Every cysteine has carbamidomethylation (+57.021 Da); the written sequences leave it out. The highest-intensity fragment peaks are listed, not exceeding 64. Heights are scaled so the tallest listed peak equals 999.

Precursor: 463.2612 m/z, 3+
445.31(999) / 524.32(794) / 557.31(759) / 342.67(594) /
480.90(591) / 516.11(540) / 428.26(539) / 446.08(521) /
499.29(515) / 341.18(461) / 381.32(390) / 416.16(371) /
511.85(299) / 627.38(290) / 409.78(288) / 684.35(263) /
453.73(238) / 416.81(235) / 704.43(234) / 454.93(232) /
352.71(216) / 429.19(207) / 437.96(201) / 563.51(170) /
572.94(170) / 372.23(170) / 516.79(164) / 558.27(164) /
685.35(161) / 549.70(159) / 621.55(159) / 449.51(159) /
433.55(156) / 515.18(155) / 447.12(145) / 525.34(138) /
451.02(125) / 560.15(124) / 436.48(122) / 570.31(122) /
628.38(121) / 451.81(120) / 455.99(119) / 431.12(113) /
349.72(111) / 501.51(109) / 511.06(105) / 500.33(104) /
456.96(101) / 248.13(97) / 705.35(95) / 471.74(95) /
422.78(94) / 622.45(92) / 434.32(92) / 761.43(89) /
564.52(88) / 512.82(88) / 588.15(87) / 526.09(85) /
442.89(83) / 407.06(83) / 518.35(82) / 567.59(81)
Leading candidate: RLTSVFGGAASPPK (99%)
Modifications: none
Chemical formula: C62H102N18O18
Monoisotopic mass: 1386.7619 Da
Precursor mass error: -0.1 ppm
Explained intensity: 58%
Cleavages seen: 9 of 13
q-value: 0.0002
Protein's organism: Ceratopteris richardii
Residues whose order the peaks leave open: R1-V5
Fragment assignments: b9^2 = 445.31, b11^2 = 524.32, b5 = 557.31, y8^2 = 342.67, b10^2 = 480.90, y4 = 428.26, y5 = 499.29, y3 = 341.18, b7^2 = 381.32, y9^2 = 416.16, y7 = 627.38, b8^2 = 409.78, y8 = 684.35, b6 = 704.43, b6^2 = 352.71, y4 13C = 429.19, b12^2 = 572.94, b5 13C = 558.27, b13^2 = 621.55, y6 = 570.31, y7 13C = 628.38, y5 13C = 500.33, b6 13C = 705.35, b7 = 761.43

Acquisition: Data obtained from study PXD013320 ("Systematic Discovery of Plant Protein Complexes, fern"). The sample originates from Ceratopteris richardii. The sample: run type: fraction series; material: frond extract; extract: native extract, size exclusion chromatography. For digestion, trypsin was used. MS used: Orbitrap Fusion. Fragment tolerance: 0.5 m/z.